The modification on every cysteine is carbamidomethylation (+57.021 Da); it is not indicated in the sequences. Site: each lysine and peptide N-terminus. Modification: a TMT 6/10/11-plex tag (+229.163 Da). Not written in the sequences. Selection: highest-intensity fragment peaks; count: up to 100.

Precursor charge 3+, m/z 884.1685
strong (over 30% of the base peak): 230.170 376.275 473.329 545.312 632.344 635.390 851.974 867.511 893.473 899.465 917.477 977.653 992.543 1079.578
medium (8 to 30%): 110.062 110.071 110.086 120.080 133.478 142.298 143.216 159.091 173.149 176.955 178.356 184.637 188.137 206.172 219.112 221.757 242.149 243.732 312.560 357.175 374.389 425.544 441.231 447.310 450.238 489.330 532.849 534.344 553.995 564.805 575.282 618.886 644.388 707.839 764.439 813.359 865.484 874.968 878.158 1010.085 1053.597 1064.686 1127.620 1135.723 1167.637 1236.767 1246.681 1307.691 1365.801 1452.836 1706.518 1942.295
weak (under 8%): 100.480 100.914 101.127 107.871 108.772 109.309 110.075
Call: SLDSPTSPLASETASPFKK
Match probability: 99%
Monoisotopic mass: 2649.4834 Da | Explained intensity: 48% | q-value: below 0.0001 | From protein: A kinase-anchoring proteins AKAP-5 and AKAP-12 calmodulin (CaM)-binding domain-containing protein (AKAP12, A0ABI7Y1Y1) | Residues: 183-201 | Measured neutral mass: 2649.484 Da | Residues whose order the peaks leave open: L2-D3, P5-S7, P8-L9, P16-K18
Interpreted peaks: 230.170 cleaved tag, 545.312 b3, 376.275 y1, 977.653 y4, 917.477 b7, 632.344 b4, 867.511 y12^2+, 899.465 b7-H2O, 1064.686 y5, 618.886 y7^2+, 878.158 precursor-H2O^3+, 1010.085 y15^2+, 1053.597 y16^2+, 357.175 internal TASP, 1236.767 y7, 489.330 y4^2+, 1365.801 y8, 1452.836 y9, 1127.620 b9, 1135.723 y6, 532.849 y5^2+, 1167.637 y18^2+, 120.080 imm. F

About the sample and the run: Species of origin: Felis catus. Sample details: material: kidney cortex. The digestion used trypsin. The data come from Orbitrap Fusion Lumos.